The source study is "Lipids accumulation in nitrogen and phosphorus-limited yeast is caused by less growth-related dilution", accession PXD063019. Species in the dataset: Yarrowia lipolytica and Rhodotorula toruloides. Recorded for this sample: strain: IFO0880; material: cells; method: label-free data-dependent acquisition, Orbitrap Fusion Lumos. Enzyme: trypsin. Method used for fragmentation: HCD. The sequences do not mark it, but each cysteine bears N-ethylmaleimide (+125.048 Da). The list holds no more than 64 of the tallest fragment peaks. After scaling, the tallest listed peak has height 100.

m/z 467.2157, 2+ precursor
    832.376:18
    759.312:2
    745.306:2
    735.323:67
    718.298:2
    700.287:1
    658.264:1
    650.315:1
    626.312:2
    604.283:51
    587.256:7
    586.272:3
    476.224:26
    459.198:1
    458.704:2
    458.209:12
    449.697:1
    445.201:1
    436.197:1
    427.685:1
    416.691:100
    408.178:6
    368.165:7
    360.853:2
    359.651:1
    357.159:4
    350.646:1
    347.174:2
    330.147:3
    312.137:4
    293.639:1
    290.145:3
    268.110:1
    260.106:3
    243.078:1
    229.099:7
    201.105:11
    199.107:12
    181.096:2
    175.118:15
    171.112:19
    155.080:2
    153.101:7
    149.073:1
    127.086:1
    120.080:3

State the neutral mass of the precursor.
From (m/z − 1.00728) × 2 we get 932.417 Da.

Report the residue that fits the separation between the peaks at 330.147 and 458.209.
For a gap of 128.062, the match is glutamine (Q), with residue mass 128.059.

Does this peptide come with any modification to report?
None.

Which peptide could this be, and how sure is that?
1. TPMQWDR | near certain

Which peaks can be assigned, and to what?
* 171.112 = a2
* 175.118 = y1
* 181.096 = b2-H2O
* 199.107 = b2
* 201.105 = internal PM-CO
* 229.099 = internal PM
* 260.106 = internal MQ
* 290.145 = y2
* 293.639 = y4-H2O^2
* 312.137 = b3-H2O
* 330.147 = b3
* 357.159 = internal PMQ
* 359.651 = y5-NH3^2
* 368.165 = y5^2
* 408.178 = y6-NH3^2
* 416.691 = y6^2
* 458.209 = b4
* 458.704 = p-NH3^2
* 459.198 = y3-NH3
* 476.224 = y3
* 586.272 = y4-H2O
* 587.256 = y4-NH3
* 604.283 = y4
* 658.264 = internal PMQWD
* 718.298 = y5-NH3
* 735.323 = y5
* 759.312 = b6
* 832.376 = y6

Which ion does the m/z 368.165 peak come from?
Peak m/z 368.165 -> y5^2: the last 5 residues (MQWDR), charge 2+.